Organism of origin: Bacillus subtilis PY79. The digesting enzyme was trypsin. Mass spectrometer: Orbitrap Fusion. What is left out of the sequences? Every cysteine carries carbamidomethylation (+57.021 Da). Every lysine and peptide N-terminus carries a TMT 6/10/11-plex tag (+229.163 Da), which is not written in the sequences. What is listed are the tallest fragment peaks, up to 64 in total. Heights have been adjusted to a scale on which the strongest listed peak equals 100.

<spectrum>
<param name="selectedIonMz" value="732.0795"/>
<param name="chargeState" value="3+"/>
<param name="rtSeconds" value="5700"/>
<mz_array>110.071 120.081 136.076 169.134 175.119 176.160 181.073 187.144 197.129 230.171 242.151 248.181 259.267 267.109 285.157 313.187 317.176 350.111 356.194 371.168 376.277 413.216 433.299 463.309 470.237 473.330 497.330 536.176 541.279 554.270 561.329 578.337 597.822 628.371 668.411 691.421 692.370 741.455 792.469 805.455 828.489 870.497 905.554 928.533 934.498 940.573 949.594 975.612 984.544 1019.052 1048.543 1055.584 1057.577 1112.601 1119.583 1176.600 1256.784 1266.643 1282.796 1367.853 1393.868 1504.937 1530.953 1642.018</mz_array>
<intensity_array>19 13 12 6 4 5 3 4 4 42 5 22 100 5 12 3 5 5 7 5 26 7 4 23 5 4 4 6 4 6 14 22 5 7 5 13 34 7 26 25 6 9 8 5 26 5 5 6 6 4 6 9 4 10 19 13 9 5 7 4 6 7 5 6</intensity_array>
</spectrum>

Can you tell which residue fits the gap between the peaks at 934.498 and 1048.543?
Here the gap is 114.045, a match for asparagine (N) with its residue mass of 114.043.

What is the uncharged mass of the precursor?
Using (m/z − 1.00728) × 3, the mass is 2193.217 Da.

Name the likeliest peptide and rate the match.
M[Oxidation]LAMLENAGLITLDSK (almost certain, 98%)

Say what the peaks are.
230.171 is intact tag | 242.151 is internal AGL | 356.194 is internal NAGL | 376.277 is y1 | 463.309 is y2 | 497.330 is b3-CH4SO | 561.329 is b3 | 578.337 is y3 | 628.371 is b4-CH4SO | 691.421 is y4 | 692.370 is b4 | 741.455 is b5-CH4SO | 792.469 is y5 | 805.455 is b5 | 870.497 is b6-CH4SO | 905.554 is y6 | 934.498 is b6 | 984.544 is b7-CH4SO | 1048.543 is b7 | 1055.584 is b8-CH4SO | 1112.601 is b9-CH4SO | 1119.583 is b8 | 1176.600 is b9